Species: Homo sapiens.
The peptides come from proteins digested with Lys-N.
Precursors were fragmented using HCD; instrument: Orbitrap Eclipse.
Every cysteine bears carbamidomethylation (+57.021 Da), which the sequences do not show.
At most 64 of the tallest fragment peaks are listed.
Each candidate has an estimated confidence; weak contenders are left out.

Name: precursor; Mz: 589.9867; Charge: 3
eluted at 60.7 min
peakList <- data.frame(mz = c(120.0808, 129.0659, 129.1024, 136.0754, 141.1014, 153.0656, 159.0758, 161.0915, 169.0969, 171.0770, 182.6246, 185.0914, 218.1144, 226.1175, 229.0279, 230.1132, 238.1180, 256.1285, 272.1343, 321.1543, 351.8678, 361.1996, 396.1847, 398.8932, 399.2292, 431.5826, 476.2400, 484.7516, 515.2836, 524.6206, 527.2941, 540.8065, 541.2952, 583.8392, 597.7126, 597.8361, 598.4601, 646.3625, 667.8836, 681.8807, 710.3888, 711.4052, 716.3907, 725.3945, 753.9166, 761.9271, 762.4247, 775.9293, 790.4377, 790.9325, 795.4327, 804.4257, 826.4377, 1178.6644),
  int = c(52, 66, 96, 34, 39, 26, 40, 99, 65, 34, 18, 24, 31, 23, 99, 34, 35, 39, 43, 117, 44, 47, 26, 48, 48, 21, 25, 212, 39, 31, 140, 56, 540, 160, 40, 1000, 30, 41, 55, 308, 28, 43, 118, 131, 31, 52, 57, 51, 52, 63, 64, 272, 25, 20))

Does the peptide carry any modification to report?
No reportable modification.

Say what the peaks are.
y2 161.0915
y3 218.1144
b2 272.1343
b9^2+ 484.7516
b10^2+ 541.2952
b11^2+ 597.8361
b12^2+ 646.3625
b13^2+ 681.8807
b14^2+ 725.3945
b16^2+ 804.4257
b9-NH3^2+ 476.2400
b14-H2O^2+ 716.3907
b16-H2O^2+ 795.4327
internal GA 129.0659
internal PA-CO 141.1014
internal AS 159.0758
internal PA 169.0969
internal TGA 230.1132
internal PAS-H2O 238.1180
internal PAS 256.1285

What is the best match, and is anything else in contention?
RDGRGALQNIIPASTGAA, 99%

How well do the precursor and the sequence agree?
By calculation the m/z is 589.9869, which means an error of -0.3 ppm.